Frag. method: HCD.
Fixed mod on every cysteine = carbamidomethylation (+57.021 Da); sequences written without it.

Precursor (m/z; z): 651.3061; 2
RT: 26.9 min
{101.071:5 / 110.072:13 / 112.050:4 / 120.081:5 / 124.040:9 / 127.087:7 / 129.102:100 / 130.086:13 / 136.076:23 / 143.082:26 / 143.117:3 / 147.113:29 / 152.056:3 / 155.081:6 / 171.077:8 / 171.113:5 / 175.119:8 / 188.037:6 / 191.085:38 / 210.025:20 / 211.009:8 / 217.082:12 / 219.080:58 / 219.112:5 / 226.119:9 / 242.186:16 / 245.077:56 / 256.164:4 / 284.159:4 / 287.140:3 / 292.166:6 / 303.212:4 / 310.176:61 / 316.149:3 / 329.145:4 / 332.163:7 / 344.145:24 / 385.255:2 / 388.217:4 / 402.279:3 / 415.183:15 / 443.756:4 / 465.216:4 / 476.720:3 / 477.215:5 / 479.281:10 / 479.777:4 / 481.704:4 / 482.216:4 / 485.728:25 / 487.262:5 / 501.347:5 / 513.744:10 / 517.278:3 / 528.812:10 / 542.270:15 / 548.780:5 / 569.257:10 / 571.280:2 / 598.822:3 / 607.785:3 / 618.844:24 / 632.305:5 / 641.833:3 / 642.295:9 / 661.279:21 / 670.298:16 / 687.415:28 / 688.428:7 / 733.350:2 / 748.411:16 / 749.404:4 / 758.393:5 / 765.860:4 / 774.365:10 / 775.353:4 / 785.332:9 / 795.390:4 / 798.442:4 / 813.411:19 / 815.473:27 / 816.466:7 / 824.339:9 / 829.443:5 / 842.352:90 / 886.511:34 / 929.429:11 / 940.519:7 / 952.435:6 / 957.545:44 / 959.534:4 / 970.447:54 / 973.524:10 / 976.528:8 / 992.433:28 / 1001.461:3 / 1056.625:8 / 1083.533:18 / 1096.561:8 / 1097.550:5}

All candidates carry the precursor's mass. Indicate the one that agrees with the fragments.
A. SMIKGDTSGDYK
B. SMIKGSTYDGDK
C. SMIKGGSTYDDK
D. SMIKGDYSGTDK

Choice A, SMIKGDTSGDYK. How many b and y ions match? 17 for A, 11 for B, 11 for C and 13 for D.

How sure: 99%
Ions assigned:
* 129.102 = y1-18
* 130.086 = y1-17
* 136.076 = Y immonium
* 147.113 = y1
* 191.085 = a2
* 217.082 = internal-DT
* 219.080 = b2
* 242.186 = internal-IK
* 292.166 = y2-18
* 310.176 = y2
* 332.163 = b3
* 476.720 = y9-18^2
* 477.215 = y9-17^2
* 485.728 = y9^2
* 517.278 = b5
* 542.270 = y10^2
* 569.257 = y5
* 607.785 = y11^2
* 632.305 = b6
* 642.295 = precursor-18^2
* 670.298 = y6
* 733.350 = b7
* 785.332 = y7
* 824.339 = y8-18
* 842.352 = y8
* 952.435 = y9-18
* 970.447 = y9
* 992.433 = b10
* 1083.533 = y10